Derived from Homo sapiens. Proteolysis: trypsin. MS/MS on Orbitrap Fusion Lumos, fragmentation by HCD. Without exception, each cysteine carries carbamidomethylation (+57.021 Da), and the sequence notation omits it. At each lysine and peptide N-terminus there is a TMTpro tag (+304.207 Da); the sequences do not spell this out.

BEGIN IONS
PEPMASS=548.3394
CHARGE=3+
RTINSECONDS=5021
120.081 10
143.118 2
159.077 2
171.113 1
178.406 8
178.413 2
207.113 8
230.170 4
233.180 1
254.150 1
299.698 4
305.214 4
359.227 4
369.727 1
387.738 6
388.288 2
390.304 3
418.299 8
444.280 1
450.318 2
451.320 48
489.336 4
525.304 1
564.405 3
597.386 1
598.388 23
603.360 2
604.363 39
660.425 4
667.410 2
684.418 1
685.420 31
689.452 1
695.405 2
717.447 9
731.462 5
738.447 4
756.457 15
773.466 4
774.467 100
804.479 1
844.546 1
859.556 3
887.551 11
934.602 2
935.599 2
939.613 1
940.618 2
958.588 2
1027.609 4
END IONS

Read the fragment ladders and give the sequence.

The neutral mass is 1641.996 Da for the 3+ precursor at m/z 548.3394.

The y ions, taken from the C-terminus, build up from water plus a proton (19.018):
y1 451.320: +432.302 = K(+304.21)
y2 598.388: +147.068 = F
y3 685.420: +87.032 = S
y4 756.457: +71.037 = A
The last y ion falls 886.55 short of MH+, which corresponds to a gap, not read here

b series (read from the N-terminus; start 1.007, a proton):
b1 418.299: +417.292 = L/I with the terminal +304.21
b2 489.336: +71.037 = A
b3 604.363: +115.027 = D
b4 717.447: +113.084 = L/I
b5 774.467: +57.020 = G
b6 887.551: +113.084 = L/I
b7 958.588: +71.037 = A
Gap from the last b ion to MH+ - H2O: 666.41 = a gap, not read here

Matched to IADLGLASFK, 1641.995 Da calc. Note that the steps do not separate L from I.

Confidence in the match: 99%
Annotation: b5 at 774.467; y1 at 451.320; b3 at 604.363; y3 at 685.420; y2 at 598.388; y4 at 756.457; b6 at 887.551; imm(F) at 120.081; b4 at 717.447; b1 at 418.299; b8-H2O at 1027.609; cleaved tag at 305.214; y4-H2O at 738.447; b2 at 489.336; y2 2+ at 299.698; a6 at 859.556; a1 at 390.304; int. LG-CO at 143.118; y3-H2O at 667.410; b7 at 958.588; int. AS at 159.077; a4 at 689.452; y4-H2O 2+ at 369.727; int. LG at 171.113